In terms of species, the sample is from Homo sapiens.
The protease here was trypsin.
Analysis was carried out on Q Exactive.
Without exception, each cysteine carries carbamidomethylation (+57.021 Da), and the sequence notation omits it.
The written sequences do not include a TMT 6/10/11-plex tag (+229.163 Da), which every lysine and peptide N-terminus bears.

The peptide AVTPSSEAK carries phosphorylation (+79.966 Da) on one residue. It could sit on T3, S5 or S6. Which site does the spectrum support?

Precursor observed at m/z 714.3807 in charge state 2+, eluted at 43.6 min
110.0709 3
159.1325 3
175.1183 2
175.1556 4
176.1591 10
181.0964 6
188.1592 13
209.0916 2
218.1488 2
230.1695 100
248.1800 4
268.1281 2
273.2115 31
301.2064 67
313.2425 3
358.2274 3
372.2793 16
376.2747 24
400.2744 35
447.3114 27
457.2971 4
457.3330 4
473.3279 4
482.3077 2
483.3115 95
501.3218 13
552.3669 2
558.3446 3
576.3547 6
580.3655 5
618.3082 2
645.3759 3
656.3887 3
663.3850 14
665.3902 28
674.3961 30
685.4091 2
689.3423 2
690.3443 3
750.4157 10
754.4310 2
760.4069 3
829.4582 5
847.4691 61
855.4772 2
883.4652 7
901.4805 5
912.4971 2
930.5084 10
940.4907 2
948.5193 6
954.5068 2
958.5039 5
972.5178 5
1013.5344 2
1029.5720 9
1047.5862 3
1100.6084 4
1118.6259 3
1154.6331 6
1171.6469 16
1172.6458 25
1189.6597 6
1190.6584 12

The ions y5 at 750.4157 and y6 at 847.4691 fit T3 and not S5. When tested against y4 at 663.3850, y5 at 750.4157 and y6 at 847.4691, the placement at T3 holds and the placement at S6 does not. Site assignment: T3 (AVT(+79.97)PSSEAK).

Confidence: near certain
Interpreted peaks: 230.1695 = intact tag, 273.2115 = a1, 301.2064 = b1, 372.2793 = a2, 376.2747 = y1, 400.2744 = b2, 447.3114 = y2, 483.3115 = b3-H3PO4, 558.3446 = y3-H2O, 576.3547 = y3, 580.3655 = b4-H3PO4, 645.3759 = y4-H2O, 663.3850 = y4, 665.3902 = precursor-H3PO4++, 750.4157 = y5, 754.4310 = b6-H3PO4, 829.4582 = y6-H2O, 847.4691 = y6, 883.4652 = b7-H3PO4, 930.5084 = y7-H3PO4, 954.5068 = b8-H3PO4, 1029.5720 = y8-H3PO4